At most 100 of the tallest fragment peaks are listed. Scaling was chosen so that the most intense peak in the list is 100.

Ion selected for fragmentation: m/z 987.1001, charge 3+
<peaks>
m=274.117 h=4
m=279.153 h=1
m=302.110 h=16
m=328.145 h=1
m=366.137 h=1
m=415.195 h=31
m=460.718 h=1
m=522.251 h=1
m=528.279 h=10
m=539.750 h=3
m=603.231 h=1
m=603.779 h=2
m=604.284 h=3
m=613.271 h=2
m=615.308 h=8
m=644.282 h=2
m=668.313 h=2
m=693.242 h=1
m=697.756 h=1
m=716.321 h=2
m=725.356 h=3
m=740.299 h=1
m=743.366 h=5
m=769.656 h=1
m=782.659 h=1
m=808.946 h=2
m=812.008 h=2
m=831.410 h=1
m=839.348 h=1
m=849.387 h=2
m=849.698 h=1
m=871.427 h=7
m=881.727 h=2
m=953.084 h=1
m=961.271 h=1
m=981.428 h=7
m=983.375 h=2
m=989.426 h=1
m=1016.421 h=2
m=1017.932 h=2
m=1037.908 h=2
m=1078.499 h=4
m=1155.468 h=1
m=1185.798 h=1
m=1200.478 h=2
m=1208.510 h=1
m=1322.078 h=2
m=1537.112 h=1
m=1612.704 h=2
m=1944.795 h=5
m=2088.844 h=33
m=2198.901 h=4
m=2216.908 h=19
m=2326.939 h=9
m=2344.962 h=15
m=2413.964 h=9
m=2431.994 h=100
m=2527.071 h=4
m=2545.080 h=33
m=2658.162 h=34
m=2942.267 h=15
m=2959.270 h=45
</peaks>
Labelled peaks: 644.282: y5, 460.718: y7++, 1078.499: y9, 539.750: y9++, 603.779: y10++, 1612.704: y13, 1944.795: y16, 1016.421: y17++, 2088.844: y18, 2216.908: y19, 2344.962: y20, 2431.994: y21, 2545.080: y22, 2658.162: y23, 302.110: b2, 415.195: b3, 528.279: b4, 615.308: b5, 743.366: b6, 871.427: b7, 2198.901: y19-H2O, 2326.939: y20-H2O, 2413.964: y21-H2O, 2527.071: y22-H2O, 725.356: b6-H2O, 274.117: a2, 2959.270: parent
Sequence: DWLISQQGSDGC[Carbamidomethyl]FMQQGTLYHNDMK
How sure: 0.99
Error: +1.7 ppm
Explained intensity: 85%
Cleavages seen: 13 of 24
Precursor neutral mass: 2958.278 Da
Order not shown by the fragments: D1-W2, D10-C12, F13-Q15, G17-T18, L19-Y20, H21-K25

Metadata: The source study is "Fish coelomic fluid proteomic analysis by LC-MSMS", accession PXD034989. The protease used was trypsin. Mass spectrometer: timsTOF Pro.